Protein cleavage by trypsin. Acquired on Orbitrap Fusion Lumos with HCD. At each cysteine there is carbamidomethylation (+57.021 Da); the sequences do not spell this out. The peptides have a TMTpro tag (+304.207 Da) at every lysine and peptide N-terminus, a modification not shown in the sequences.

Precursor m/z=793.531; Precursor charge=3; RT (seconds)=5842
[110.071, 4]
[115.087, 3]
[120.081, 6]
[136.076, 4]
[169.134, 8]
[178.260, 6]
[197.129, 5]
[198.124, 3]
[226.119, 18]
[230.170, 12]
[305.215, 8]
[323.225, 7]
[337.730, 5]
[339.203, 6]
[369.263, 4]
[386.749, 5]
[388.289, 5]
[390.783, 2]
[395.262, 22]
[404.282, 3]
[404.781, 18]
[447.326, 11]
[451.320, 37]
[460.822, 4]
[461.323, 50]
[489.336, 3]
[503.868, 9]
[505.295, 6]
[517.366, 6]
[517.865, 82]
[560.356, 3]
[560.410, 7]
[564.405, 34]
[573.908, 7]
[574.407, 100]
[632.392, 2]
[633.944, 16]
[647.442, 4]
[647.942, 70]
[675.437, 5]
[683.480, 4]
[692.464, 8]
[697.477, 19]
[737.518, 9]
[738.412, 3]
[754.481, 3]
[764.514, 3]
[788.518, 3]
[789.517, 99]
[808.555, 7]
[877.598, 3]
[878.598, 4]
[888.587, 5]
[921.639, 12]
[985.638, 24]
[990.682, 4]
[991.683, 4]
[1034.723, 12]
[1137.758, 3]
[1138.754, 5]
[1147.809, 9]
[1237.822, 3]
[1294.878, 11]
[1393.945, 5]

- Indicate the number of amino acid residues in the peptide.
  Residue count: 13.

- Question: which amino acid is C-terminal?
  Lysine, K.

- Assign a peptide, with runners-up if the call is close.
  KAIIIFVPVPQLK
P(correct): 0.99
Next best: none close

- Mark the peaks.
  {"120.081": "Imm-F", "169.134": "internal VP-CO", "197.129": "internal VP", "198.124": "internal PQ-CO", "226.119": "internal PQ", "305.215": "whole tag", "339.203": "internal PQL", "369.263": "b1^2", "386.749": "y4-NH3^2", "395.262": "y4^2", "404.781": "b2^2", "451.320": "y1", "461.323": "b3^2", "517.865": "b4^2", "564.405": "y2", "574.407": "b5^2", "647.942": "b6^2", "675.437": "y3-NH3", "692.464": "y3", "697.477": "b7^2", "737.518": "b1", "789.517": "y4", "808.555": "b2", "888.587": "y5", "921.639": "b3", "985.638": "y6", "1034.723": "b4", "1147.809": "b5", "1294.878": "b6", "1393.945": "b7"}

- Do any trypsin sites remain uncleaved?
  Missed cleavages: 1; C-terminal to K1.

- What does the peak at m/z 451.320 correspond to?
  Identity of m/z 451.320: y1 - the last residue (K), charge 1+.

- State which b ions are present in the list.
  b1, b2, b3, b4, b5, b6 and b7.

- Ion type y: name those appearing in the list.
  y1, y2, y3, y4, y5 and y6.